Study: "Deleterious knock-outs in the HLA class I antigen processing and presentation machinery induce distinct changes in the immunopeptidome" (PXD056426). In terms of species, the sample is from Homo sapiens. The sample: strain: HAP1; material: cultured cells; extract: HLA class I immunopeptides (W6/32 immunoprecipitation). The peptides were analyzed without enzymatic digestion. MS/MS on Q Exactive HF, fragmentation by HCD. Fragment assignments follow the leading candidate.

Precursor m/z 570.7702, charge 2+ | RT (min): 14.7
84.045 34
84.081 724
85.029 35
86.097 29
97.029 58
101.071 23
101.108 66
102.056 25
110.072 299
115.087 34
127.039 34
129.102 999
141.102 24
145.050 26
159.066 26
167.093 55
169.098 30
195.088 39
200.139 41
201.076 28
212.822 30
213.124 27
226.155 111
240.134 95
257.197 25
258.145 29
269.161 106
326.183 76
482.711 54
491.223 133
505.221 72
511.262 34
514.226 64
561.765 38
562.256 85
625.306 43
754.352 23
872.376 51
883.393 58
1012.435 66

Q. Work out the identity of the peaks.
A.
269.16  y(2)
326.18  y(3)
511.26  y(5)
625.31  y(6)
754.35  y(7)
883.39  y(8)
1012.44  y(9)
258.15  b(2)
872.38  b(8)
505.22  b(9)(2+)
240.13  b(2)-H2O
101.11  a(1)
561.77  parent-H2O(2+)
562.26  parent-NH3(2+)
84.05  immonium E-H2O
84.08  immonium K-NH3
86.10  immonium L/I
101.07  immonium Q
102.06  immonium E
110.07  immonium H

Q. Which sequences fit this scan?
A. KEEENGQGHL, confident, 99%